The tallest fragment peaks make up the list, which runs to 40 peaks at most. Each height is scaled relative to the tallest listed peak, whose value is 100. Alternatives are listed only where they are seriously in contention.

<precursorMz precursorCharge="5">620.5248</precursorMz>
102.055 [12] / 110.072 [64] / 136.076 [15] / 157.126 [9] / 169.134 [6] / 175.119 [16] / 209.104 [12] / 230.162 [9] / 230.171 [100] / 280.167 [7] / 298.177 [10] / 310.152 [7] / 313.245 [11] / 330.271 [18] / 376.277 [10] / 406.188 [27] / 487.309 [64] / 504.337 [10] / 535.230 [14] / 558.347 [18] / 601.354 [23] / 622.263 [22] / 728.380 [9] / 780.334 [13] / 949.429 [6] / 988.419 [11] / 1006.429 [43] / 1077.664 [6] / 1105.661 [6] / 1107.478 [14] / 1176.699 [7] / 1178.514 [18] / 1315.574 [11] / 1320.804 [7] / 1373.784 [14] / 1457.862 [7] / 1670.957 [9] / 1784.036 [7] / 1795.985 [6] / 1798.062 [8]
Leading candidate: (tmt)-KENSGAAEK(tmt)PVTIHATPEGTSEAC(cam)R
Confidence: 50%
Next best: K(tmt)ENSGAAEK(tmt)PVTIHATPEGTSEAC(cam)R - 45%
The site of the modification is ambiguous.
Protein match: Insulin-like growth factor 2 mRNA-binding protein 2 (IGF2BP2, Q9Y6M1); Position in protein: 232-256; Organism: Homo sapiens; Precursor neutral mass: 3097.588 Da
Fragment ions for the leading candidate: immonium E 102.055, immonium H 110.072, y1 175.119, int HA 209.104, cleaved tag 230.171, int PVT-H2O 280.167, int PVT 298.177, int HAT 310.152, a1 330.271, y3 406.188, b2 487.309, y4 535.230, int AEK(tmt) 558.347, b3 601.354, y5 622.263, b5-NH3 728.380, y7 780.334, y9-H2O 988.419, y9 1006.429, y10 1107.478, y11 1178.514, y12 1315.574, b9 1373.784, b12 1670.957, b13 1784.036

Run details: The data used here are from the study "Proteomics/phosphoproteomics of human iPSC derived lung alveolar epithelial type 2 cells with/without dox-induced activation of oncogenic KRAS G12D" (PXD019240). Organism(s): Homo sapiens. Sample details: strain: iPSC line with NKX2-1 GFP and SFTPC tdTomato reporters; material: iPSC-derived alveolar epithelial type 2 cells; genotype: doxycycline-inducible KRAS G12D in AAVS1; extract: whole proteome; tmt mix: doxycycline vs vehicle. Proteins were digested with trypsin. Recorded on Q Exactive HF-X. The peak lists were processed by MaxQuant, which moves fragments of known charge to their 1+ m/z.